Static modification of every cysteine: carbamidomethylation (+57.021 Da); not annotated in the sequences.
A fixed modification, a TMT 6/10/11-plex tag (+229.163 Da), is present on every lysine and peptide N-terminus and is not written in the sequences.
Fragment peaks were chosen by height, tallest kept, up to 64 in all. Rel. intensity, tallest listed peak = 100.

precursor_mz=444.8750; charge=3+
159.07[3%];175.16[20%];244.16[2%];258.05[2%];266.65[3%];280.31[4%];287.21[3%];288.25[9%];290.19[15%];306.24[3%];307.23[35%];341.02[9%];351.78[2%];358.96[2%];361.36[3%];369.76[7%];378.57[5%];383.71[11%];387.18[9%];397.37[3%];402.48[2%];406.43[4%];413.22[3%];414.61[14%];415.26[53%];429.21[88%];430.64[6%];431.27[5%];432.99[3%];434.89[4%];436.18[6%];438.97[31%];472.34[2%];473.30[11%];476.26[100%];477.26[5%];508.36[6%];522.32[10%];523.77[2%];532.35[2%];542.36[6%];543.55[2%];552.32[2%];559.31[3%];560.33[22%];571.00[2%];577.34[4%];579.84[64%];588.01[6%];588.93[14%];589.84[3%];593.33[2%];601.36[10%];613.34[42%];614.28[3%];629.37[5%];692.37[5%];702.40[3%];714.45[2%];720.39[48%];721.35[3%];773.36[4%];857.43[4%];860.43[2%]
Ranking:
#1 GWSCHWDR	99%
Elemental formula: C56[13C]4H82N17[15N]O15S; Precursor mass error: -0.0 ppm; Protein's organism: Homo sapiens
Peak labels:
159.07[3%] = immonium W;175.16[20%] = y1;244.16[2%] = ?;258.05[2%] = ?;266.65[3%] = ?;280.31[4%] = ?;287.21[3%] = b1;288.25[9%] = ?;290.19[15%] = y2;306.24[3%] = ?;307.23[35%] = y4²⁺;341.02[9%] = ?;351.78[2%] = ?;358.96[2%] = ?;361.36[3%] = ?;369.76[7%] = ?;378.57[5%] = ?;383.71[11%] = ?;387.18[9%] = y5²⁺;397.37[3%] = ?;402.48[2%] = ?;406.43[4%] = ?;413.22[3%] = ?;414.61[14%] = ?;415.26[53%] = ?;429.21[88%] = b5²⁺;430.64[6%] = y6²⁺;431.27[5%] = ?;432.99[3%] = ?;434.89[4%] = ?;436.18[6%] = ?;438.97[31%] = precursor-H2O³⁺;472.34[2%] = ?;473.30[11%] = b2;476.26[100%] = y3;477.26[5%] = y3+i;508.36[6%] = ?;522.32[10%] = b6²⁺;523.77[2%] = ?;532.35[2%] = a3;542.36[6%] = b3-H2O;543.55[2%] = b3-H2O+i;552.32[2%] = ?;559.31[3%] = ?;560.33[22%] = b3;571.00[2%] = ?;577.34[4%] = ?;579.84[64%] = b7²⁺;588.01[6%] = ?;588.93[14%] = ?;589.84[3%] = ?;593.33[2%] = ?;601.36[10%] = ?;613.34[42%] = y4;614.28[3%] = y4+i;629.37[5%] = ?;692.37[5%] = ?;702.40[3%] = b4-H2O;714.45[2%] = ?;720.39[48%] = b4;721.35[3%] = b4+i;773.36[4%] = y5;857.43[4%] = b5;860.43[2%] = y6

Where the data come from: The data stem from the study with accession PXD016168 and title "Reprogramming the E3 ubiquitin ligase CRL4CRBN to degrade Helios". Sampled organism(s): Homo sapiens. Sample details: run type: fraction series; strain: Jurkat; material: cells; health: T-cell acute lymphoblastic leukemia cell line; time: 4 hours; tmt channels: vehicle (DMSO) x3, ALV1 1 µM, ALV2 1 µM; fraction: 13. Enzyme used for proteolysis: trypsin. Mass spectrometer Orbitrap Fusion Lumos, fragmentation CID. Fragment masses are of low resolution, good to about 0.5 m/z.